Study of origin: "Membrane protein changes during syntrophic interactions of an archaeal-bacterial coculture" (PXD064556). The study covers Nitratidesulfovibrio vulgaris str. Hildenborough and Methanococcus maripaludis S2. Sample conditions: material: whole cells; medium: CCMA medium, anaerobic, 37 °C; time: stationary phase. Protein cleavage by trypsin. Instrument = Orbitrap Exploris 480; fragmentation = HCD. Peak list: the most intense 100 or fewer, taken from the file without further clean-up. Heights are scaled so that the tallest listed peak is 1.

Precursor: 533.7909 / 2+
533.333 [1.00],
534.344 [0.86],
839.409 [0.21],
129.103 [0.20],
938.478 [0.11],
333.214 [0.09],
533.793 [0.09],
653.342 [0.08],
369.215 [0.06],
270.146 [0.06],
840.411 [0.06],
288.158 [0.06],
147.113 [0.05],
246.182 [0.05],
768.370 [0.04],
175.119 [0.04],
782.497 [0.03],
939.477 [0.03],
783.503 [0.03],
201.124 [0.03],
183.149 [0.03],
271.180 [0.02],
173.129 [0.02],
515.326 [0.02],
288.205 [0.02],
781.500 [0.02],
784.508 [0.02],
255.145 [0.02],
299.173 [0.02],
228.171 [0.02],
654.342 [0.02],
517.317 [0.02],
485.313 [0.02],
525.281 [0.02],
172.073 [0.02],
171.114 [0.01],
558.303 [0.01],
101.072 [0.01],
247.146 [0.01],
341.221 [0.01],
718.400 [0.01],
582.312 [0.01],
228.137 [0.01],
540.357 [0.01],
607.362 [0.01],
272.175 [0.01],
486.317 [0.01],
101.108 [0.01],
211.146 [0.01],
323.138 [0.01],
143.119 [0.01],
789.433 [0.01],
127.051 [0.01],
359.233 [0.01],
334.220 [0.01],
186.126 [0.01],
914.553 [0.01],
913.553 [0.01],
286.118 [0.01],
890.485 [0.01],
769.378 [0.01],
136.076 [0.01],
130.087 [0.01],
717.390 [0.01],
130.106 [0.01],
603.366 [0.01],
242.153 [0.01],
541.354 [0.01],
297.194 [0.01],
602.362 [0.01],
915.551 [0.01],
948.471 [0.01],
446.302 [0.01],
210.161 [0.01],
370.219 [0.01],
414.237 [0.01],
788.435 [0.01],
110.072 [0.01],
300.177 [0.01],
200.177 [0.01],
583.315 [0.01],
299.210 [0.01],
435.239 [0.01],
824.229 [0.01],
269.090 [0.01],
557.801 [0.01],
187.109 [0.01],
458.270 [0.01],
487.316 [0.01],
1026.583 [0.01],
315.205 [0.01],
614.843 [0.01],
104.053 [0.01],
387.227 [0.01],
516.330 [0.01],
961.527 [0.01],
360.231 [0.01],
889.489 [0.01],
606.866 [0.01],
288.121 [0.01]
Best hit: KVADAFYPR [high]
Theoretical neutral mass: 1065.5607 Da
Precursor mass error: +6.1 ppm
Bond coverage: 8 of 8
Source protein: Phosphoenolpyruvate synthase (ppsA, Q6LY97)
Taxon: Methanococcus maripaludis
Precursor neutral mass: 1065.567 Da
Residues the ladder does not order: none
Ion assignments: 101.11 (a1), 136.08 (imm(Y)), 175.12 (y1), 200.18 (a2), 210.16 (b2-H2O), 211.15 (b2-NH3), 228.17 (b2), 255.15 (y2-NH3), 272.18 (y2), 299.21 (b3), 414.24 (b4), 435.24 (y3), 525.28 (parent-NH3++), 533.79 (parent++), 582.31 (y4), 583.32 (y4 iso1), 653.34 (y5), 654.34 (y5 iso1), 768.37 (y6), 769.38 (y6 iso1), 839.41 (y7), 840.41 (y7 iso1), 938.48 (y8), 939.48 (y8 iso1)